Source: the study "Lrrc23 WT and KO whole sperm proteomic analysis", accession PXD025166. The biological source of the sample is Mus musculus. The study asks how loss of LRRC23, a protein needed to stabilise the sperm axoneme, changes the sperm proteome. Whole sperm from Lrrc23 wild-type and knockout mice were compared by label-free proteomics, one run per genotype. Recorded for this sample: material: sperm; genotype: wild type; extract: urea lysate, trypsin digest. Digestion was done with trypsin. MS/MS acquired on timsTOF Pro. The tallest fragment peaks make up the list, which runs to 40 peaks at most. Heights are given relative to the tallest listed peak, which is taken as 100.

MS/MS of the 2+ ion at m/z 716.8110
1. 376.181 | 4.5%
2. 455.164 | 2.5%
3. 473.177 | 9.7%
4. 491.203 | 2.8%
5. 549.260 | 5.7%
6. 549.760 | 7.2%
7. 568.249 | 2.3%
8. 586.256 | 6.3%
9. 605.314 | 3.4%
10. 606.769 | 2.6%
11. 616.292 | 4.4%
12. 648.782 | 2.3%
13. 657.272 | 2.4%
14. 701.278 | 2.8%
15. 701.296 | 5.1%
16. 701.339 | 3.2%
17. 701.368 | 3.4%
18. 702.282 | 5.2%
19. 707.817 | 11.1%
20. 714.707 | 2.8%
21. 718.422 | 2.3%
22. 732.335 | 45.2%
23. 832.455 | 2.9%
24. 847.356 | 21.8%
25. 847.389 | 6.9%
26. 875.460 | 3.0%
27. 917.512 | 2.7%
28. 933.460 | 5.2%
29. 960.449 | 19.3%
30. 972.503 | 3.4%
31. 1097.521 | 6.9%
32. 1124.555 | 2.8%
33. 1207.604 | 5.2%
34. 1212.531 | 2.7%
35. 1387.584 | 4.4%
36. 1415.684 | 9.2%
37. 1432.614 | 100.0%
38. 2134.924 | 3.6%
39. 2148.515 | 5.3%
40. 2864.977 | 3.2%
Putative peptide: (+57.02)-YDHLDPAEMER [leaning, 70%]
Assigned peaks: 455.164 (b3-H2O) | 473.177 (b3) | 549.260 (y9++) | 549.760 (y9++ isotope) | 568.249 (b4-H2O) | 586.256 (b4) | 606.769 (y10++) | 701.296 (b5) | 707.817 (precursor-H2O++) | 732.335 (y6) | 847.356 (y7) | 960.449 (y8) | 1097.521 (y9) | 1212.531 (y10) | 1432.614 (precursor)